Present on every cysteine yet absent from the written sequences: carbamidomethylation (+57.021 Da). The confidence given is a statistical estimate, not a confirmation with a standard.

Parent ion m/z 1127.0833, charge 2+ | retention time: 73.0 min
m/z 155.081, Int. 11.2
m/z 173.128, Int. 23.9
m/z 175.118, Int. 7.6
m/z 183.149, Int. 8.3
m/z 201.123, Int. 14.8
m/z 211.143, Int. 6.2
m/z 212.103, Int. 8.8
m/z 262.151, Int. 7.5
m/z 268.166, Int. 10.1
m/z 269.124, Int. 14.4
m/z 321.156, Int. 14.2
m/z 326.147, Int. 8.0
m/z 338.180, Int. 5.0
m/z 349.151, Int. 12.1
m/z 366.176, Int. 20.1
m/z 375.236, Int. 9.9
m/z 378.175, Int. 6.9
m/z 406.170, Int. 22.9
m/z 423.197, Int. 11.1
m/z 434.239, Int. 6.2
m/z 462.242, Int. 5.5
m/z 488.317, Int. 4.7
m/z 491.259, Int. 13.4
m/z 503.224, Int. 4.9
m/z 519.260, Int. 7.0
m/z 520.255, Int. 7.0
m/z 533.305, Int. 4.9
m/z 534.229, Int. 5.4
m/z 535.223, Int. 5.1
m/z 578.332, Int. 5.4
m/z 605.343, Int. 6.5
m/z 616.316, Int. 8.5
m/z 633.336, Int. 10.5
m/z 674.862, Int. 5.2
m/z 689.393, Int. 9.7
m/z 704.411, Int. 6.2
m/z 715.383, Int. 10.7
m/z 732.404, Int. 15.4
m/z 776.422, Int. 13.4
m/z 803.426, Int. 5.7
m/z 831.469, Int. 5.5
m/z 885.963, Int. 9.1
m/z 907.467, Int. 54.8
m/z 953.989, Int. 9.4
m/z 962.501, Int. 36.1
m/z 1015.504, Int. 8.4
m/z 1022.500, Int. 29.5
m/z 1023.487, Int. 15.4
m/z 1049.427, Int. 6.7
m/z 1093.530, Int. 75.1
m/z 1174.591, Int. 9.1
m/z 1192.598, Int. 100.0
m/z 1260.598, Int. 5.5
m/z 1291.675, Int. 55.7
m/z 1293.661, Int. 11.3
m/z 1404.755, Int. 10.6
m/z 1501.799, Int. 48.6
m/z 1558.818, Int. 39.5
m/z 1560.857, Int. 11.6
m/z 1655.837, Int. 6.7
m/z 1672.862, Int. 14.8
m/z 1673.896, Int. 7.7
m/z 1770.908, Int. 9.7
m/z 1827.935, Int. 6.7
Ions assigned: y1+ +R = 175.118 | y2+ +S = 262.151 | y3+ +L = 375.236 | y4+ +I = 488.317 | y6+ +SN = 689.393 | y7+ +S = 776.422 | y8+ +M = 907.467 | y9+ +D = 1022.500 | y10+ +A = 1093.530 | y11+ +V = 1192.598 | y12+ +V = 1291.675 | y13+ +I = 1404.755 | y14+ +P = 1501.799 | y15+ +G = 1558.818 | y16+ +N = 1672.862 | b2+ +SL = 201.123 | b10+ = 962.501 | y11-H2O+ = 1174.591 | y16-NH3+ = 1655.837 | y19-NH3++ = 953.989 | a2+ = 173.128 | internal-PG = 155.081 | internal-PI-CO = 183.149 | internal-PI = 211.143 | internal-PN = 212.103 | internal-GPI = 268.166 | internal-GPN = 269.124 | internal-GPNG = 326.147 | internal-PGPN = 366.176 | internal-PGPNG = 423.197 | internal-PGPNGP = 520.255 | internal-PNGPIV = 578.332
Candidate: SLEPGPNGPIVVADMSSNILSR
Conf.: 0.99
Mods: none
Mass error: +2.2 ppm
Explained intensity: 71%
Protein: phosphoserine transaminase (MMYC01_208577, A0A175W2P4)
Organism: Madurella mycetomatis

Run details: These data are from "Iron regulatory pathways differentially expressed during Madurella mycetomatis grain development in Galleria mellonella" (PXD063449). The sample was prepared from Madurella mycetomatis. The sample was digested using trypsin. The measurements used Q Exactive as the mass spectrometer and HCD for fragmentation.